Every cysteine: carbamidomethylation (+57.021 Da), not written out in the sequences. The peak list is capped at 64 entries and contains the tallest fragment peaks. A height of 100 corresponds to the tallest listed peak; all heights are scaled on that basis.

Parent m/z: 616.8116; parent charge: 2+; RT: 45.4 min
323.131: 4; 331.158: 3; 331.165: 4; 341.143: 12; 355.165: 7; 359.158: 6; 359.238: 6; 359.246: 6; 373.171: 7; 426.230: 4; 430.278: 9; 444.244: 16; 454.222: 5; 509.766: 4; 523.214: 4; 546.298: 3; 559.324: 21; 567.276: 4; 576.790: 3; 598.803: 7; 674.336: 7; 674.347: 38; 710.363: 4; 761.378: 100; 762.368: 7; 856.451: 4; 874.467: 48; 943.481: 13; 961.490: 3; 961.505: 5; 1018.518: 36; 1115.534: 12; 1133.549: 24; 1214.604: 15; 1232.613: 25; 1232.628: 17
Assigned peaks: 359.238 (y3 +ALR), 430.278 (y4 +A), 559.324 (y5 +E), 674.347 (y6 +D), 761.378 (y7 +S), 874.467 (y8 +L), 961.490 (y9 +S), 1018.518 (y10 +G), 509.766 (y10 2+), 1133.549 (y11 +D), 567.276 (y11 2+), 359.158 (b4), 856.451 (y8-H2O), 943.481 (y9-H2O), 1115.534 (y11-H2O), 341.143 (b4-H2O), 454.222 (b5-H2O), 1232.613 (prec), 373.171 (internal DGSL)
Best candidate: VDGSLSDEAALR
Confidence: secure, 99%
Lower-ranked matches: none in contention
Mods: none
Molecular formula: C50H85N15O21
Calculated mass: 1231.6044 Da
Error: +3.4 ppm
Share of listed intensity explained: 76%
Backbone bonds with an ion: 9 of 11
Observed mass: 1231.609 Da

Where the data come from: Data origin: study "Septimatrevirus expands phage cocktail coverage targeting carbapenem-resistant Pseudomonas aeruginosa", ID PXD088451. Digestion: trypsin. MS used: timsTOF HT.